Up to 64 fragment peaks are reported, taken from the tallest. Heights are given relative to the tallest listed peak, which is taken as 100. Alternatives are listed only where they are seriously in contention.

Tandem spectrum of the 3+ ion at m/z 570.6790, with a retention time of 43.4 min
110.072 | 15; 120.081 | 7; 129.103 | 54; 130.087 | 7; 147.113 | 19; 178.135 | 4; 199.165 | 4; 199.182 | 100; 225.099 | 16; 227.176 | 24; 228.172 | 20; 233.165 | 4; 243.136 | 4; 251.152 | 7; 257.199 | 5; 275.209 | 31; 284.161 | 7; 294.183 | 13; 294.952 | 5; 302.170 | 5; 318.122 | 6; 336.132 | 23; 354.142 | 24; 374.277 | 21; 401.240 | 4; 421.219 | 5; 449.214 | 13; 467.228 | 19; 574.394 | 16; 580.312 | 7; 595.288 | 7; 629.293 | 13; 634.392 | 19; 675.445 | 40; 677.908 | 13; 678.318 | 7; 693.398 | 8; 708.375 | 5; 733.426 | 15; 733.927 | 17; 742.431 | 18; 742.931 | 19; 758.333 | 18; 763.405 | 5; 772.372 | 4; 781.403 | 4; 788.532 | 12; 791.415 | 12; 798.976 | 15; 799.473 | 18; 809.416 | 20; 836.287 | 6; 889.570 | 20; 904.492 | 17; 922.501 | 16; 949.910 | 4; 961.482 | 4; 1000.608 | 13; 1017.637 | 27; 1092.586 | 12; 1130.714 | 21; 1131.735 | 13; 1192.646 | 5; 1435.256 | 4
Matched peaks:
y1 147.113
y2 275.209
y3 374.277
y5 574.394
y6 675.445
y7 788.532
y8 889.570
y9 1017.637
y10 1130.714
y11^2 634.392
y12^2 677.908
y13^2 742.431
y14^2 798.976
b2 227.176
b5 580.312
b6 693.398
b8 922.501
y1-H2O 129.103
y1-NH3 130.087
y2-H2O 257.199
y9-NH3 1000.608
y13-H2O^2 733.426
y13-NH3^2 733.927
b8-H2O 904.492
a2 199.182
internal-SH 225.099
internal-VK 228.172
internal-LE 243.136
internal-HI 251.152
internal-ITS-H2O 284.161
internal-ITS 302.170
internal-ESH-H2O 336.132
internal-ESH 354.142
internal-TSIV 401.240
internal-LESH 467.228
immonium H 110.072
y13^2 iso1 742.931
y14^2 iso1 799.473
Candidates, best first:
1) LLESHIQTITSIVKK (99%)
Mods: none; Elemental formula: C77H136N20O23; Explained intensity: 78%; Cleavages seen: 13 of 14; Organism: Homo sapiens

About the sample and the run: Sample species: Homo sapiens. The peptides result from digestion with trypsin. The fragmentation method was HCD.